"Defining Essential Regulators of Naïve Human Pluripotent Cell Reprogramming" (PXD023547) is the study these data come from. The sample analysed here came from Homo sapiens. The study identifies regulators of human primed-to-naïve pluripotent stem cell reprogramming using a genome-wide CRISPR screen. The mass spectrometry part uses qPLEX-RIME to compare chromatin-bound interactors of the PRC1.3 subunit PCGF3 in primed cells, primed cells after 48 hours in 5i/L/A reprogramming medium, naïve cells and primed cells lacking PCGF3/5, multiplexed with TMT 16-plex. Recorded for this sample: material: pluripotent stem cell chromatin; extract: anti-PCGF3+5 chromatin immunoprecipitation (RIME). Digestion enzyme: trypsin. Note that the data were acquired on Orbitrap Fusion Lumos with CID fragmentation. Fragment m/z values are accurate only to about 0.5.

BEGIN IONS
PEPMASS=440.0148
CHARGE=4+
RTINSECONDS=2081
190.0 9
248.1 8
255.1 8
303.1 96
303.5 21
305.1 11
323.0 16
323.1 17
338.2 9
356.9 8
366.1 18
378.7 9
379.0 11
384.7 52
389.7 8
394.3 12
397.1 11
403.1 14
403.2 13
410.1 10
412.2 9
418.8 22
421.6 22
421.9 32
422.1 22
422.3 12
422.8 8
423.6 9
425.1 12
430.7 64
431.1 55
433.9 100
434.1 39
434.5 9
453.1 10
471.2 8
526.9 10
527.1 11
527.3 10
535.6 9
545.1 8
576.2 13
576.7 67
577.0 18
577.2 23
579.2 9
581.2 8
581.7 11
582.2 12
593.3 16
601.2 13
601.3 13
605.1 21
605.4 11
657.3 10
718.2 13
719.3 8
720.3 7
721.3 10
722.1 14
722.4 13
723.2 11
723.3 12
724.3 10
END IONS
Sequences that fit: {"(+304.21)-EDGNK(+304.21)PGK(+304.21)": "very likely, 90%"}
Chemical formula: C58[13C]21H132N14[15N]6O23
Monoisotopic mass: 1756.0301 Da
Share of listed intensity explained: 24%
Bonds covered: 3 of 7
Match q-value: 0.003
Protein's organism: Staphylococcus aureus
Residues the ladder does not order: D2-G3, N4-K5, P6-K8
Peak labels: 303.1: y3²⁺; 384.7: y5³⁺; 433.9: b1; 576.2: y5²⁺; 605.1: y3